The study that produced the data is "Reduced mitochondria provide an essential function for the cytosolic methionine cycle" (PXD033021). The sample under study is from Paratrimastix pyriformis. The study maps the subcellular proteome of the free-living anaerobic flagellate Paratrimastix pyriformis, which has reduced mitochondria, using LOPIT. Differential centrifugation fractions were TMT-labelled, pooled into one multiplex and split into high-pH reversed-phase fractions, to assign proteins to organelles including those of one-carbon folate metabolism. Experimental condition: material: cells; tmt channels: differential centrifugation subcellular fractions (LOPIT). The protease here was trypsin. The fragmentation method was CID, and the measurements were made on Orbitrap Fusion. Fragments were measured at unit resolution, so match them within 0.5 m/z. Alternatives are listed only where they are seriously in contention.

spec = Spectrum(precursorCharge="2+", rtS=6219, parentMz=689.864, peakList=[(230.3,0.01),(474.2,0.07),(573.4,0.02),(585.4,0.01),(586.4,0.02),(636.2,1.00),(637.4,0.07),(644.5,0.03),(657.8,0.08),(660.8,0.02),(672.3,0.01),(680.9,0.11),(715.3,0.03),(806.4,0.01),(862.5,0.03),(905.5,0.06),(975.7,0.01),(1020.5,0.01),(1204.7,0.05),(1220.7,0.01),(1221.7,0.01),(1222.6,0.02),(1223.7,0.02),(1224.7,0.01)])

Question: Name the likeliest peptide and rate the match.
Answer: [TMT6plex]-EDVAAFLNDR (confidence 0.99)

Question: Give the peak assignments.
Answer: 905.5 (y8), 474.2 (b2), 573.4 (b3), 644.5 (b4), 715.3 (b5), 862.5 (b6), 1204.7 (b9), 680.9 (p-H2O++)

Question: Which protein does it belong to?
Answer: Alanine transaminase (PAPYR_3344, A0ABQ8UMD4), residues 123 to 132.

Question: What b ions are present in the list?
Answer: b2, b3, b4, b5, b6 and b9.

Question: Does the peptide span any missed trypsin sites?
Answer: It has none.